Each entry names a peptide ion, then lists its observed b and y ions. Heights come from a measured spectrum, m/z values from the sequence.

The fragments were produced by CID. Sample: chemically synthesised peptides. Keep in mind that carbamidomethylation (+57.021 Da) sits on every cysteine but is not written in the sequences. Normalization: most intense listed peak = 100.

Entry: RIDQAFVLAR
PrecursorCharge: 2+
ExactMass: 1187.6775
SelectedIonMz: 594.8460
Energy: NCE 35
masses: [804.473, 385.219, 1014.573, 830.452, 943.536, 1032.584, 919.500, 731.383, 676.414, 175.119, 584.315, 513.278, 270.192, 359.240, 458.309, 605.377, 366.195, 415.730, 472.272, 246.156]
heights: [100, 74, 25, 22, 17, 14, 13, 11, 7, 6, 6, 4, 3, 3, 3, 3, 2, 2, 2, 1]
label: ["y(7)", "b(3)", "b(9)", "b(7)", "b(8)", "y(9)", "y(8)", "b(6)", "y(6)", "y(1)", "b(5)", "b(4)", "b(2)", "y(3)", "y(4)", "y(5)", "b(6)++", "b(7)++", "b(8)++", "y(2)"]

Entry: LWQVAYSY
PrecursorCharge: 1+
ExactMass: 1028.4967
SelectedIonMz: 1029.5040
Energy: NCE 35
masses: [761.398, 848.430, 598.335, 428.229, 527.298, 730.341, 602.282, 300.171]
heights: [100, 80, 32, 12, 11, 11, 6, 3]
label: ["b(6)", "b(7)", "b(5)", "b(3)", "b(4)", "y(6)", "y(5)", "b(2)"]

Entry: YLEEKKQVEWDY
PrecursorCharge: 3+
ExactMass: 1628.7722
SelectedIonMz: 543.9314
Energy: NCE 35
masses: [724.856, 677.320, 733.862, 182.081, 667.343, 483.187, 484.230, 277.155, 574.303, 297.108, 509.782, 612.798]
heights: [100, 84, 19, 17, 16, 14, 12, 11, 9, 6, 6, 6]
label: ["b(11)++", "y(10)++", "y(11)++", "y(1)", "b(10)++", "y(3)", "y(7)++", "b(2)", "b(9)++", "y(2)", "b(8)++", "y(9)++"]

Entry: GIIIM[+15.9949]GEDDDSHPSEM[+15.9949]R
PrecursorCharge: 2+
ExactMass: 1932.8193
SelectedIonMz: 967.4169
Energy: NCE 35
masses: [635.282, 1299.552, 859.373, 1390.518, 825.822, 1089.427, 1075.461, 772.341, 1204.453, 882.364, 1537.553, 769.280, 845.407, 1612.680, 544.316, 974.400, 322.154, 1162.493, 538.229, 730.380, 1333.496, 397.281, 695.762, 1396.605, 1483.637, 1650.637, 1759.715, 284.197, 451.197, 545.217, 601.338]
heights: [100, 90, 42, 27, 21, 20, 18, 15, 14, 13, 10, 9, 9, 9, 7, 7, 5, 5, 4, 4, 4, 3, 3, 3, 3, 3, 3, 2, 2, 2, 1]
label: ["y(5)", "b(12)", "y(7)", "y(12)", "y(14)++", "y(9)", "b(10)", "y(6)", "y(10)", "y(15)++", "y(13)", "y(13)++", "b(8)", "b(15)", "b(5)", "y(8)", "y(2)", "b(11)", "y(4)", "b(7)", "y(11)", "b(4)", "y(12)++", "b(13)", "b(14)", "y(14)", "b(16)", "b(3)", "y(3)", "y(9)++", "b(6)"]

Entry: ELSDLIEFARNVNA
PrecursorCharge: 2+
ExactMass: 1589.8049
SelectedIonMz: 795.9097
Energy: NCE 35
masses: [1387.722, 644.347, 751.386, 694.364, 920.458, 573.310, 671.361, 731.388, 1174.610, 1018.509, 947.472, 1033.542, 558.277, 1288.653, 674.846, 573.817, 417.209, 631.330, 445.193, 1146.627, 800.404, 1261.654, 460.733, 587.809, 1348.686, 517.275, 243.134, 303.166, 396.212, 791.416]
heights: [100, 88, 86, 79, 69, 60, 60, 56, 45, 32, 26, 22, 21, 21, 20, 18, 10, 10, 8, 8, 6, 6, 5, 5, 5, 4, 2, 2, 1, 1]
label: ["b(12)", "y(6)", "b(13)++", "b(12)++", "y(8)", "y(5)", "b(6)", "y(13)++", "b(10)", "b(9)", "b(8)", "y(9)", "b(5)", "b(11)", "y(12)++", "y(10)++", "y(4)", "y(11)++", "b(4)", "y(10)", "b(7)", "y(11)", "y(8)++", "b(10)++", "y(12)", "y(9)++", "b(2)", "y(3)", "y(7)++", "y(7)"]

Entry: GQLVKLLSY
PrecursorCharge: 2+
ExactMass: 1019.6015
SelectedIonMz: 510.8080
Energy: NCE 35
masses: [752.503, 835.529, 722.445, 269.113, 186.087, 299.171, 623.376, 839.535, 182.081, 398.240, 495.281, 639.419, 382.197, 418.268, 420.271, 526.335, 482.297]
heights: [100, 100, 97, 73, 50, 49, 47, 47, 29, 29, 10, 9, 6, 5, 4, 3, 1]
label: ["b(7)", "y(7)", "y(6)", "y(2)", "b(2)", "b(3)", "y(5)", "b(8)", "y(1)", "b(4)", "y(4)", "b(6)", "y(3)", "y(7)++", "b(8)++", "b(5)", "y(8)++"]

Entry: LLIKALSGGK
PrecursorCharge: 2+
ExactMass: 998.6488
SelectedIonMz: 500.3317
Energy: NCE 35
masses: [773.488, 532.309, 660.404, 387.248, 227.175, 443.790, 461.272, 348.188, 340.259, 652.476, 539.392, 261.156, 330.706, 739.508, 853.551, 468.354, 796.529, 886.572, 204.134]
heights: [100, 75, 75, 66, 47, 26, 15, 14, 8, 8, 7, 5, 5, 4, 4, 3, 3, 3, 1]
label: ["y(8)", "y(6)", "y(7)", "y(8)++", "b(2)", "y(9)++", "y(5)", "y(4)", "b(3)", "b(6)", "b(5)", "y(3)", "y(7)++", "b(7)", "b(9)", "b(4)", "b(8)", "y(9)", "y(2)"]

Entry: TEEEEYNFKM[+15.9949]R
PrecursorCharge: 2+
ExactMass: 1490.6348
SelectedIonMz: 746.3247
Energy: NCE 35
masses: [631.280, 874.424, 711.361, 1003.467, 566.758, 597.318, 1261.552, 231.098, 322.154, 450.249, 618.225, 1132.509, 360.140, 489.183, 695.801, 1042.400]
heights: [100, 75, 56, 50, 25, 25, 25, 19, 19, 19, 19, 19, 12, 12, 12, 12]
label: ["y(9)++", "y(6)", "y(5)", "y(7)", "y(8)++", "y(4)", "y(9)", "b(2)", "y(2)", "y(3)", "b(5)", "y(8)", "b(3)", "b(4)", "y(10)++", "b(8)"]

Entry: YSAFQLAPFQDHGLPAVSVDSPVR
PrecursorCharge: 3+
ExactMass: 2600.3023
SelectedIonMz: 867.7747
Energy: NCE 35
masses: [910.968, 946.487, 1003.029, 1067.058, 1026.558, 1140.592, 781.388, 710.351, 788.383, 458.272, 1176.111, 759.400, 597.267, 513.783, 858.468, 1072.526, 469.208, 573.299, 921.962, 1575.759, 667.365, 672.367, 731.841, 1576.808]
heights: [100, 88, 55, 22, 17, 14, 13, 9, 9, 8, 8, 6, 5, 4, 3, 3, 2, 2, 2, 2, 1, 1, 1, 1]
label: ["y(17)++", "y(18)++", "y(19)++", "y(20)++", "y(10)", "y(21)++", "b(7)", "b(6)", "b(14)++", "y(4)", "y(22)++", "y(7)", "b(5)", "y(10)++", "y(8)", "b(20)++", "b(4)", "y(5)", "b(17)++", "b(14)", "y(13)++", "y(6)", "b(13)++", "y(15)"]